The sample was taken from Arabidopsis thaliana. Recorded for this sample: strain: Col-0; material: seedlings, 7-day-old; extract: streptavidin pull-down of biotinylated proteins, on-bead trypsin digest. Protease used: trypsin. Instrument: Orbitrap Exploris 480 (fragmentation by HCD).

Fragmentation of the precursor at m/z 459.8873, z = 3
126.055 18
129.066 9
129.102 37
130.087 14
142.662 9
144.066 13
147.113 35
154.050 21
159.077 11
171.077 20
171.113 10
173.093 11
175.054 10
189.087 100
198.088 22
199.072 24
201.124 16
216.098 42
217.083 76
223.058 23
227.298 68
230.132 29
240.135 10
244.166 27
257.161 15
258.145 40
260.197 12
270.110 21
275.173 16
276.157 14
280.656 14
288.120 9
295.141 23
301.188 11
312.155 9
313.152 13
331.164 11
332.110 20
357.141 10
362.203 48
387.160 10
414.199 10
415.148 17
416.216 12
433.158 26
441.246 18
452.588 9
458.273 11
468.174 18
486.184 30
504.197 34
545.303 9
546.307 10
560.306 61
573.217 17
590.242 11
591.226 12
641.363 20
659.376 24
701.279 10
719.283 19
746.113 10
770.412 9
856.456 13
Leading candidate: SEDTASQVTPSQK
Reliability: 99%
PTMs: none; Molecular formula: C55H92N16O25; Error: -1.4 ppm; Cleavages seen: 11 of 12; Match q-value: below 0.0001; Observed mass: 1376.640 Da
Labelled peaks: 189.087 = a2 | 217.083 = b2 | 560.306 = y5 | 362.203 = y3 | 216.098 = internal SQ | 258.145 = y2-NH3 | 129.102 = y1-H2O | 147.113 = y1 | 504.197 = b5 | 486.184 = b5-H2O | 230.132 = y4++ | 433.158 = b4 | 199.072 = b2-H2O | 659.376 = y6 | 295.141 = internal PSQ-H2O | 198.088 = internal SQ-H2O | 270.110 = internal DTA-H2O | 332.110 = b3 | 641.363 = y6-H2O | 719.283 = b7 | 441.246 = y4-H2O | 573.217 = b6-H2O | 415.148 = b4-H2O | 275.173 = y2 | 201.124 = internal VT | 257.161 = y2-H2O | 280.656 = y5++ | 130.087 = y1-NH3 | 313.152 = internal PSQ | 856.456 = y8-H2O | 591.226 = b6 | 416.216 = internal SQVT | 159.077 = internal AS | 173.093 = y3-NH3++ | 414.199 = internal TPSQ | 701.279 = b7-H2O | 288.120 = internal DTA | 770.412 = y7-NH3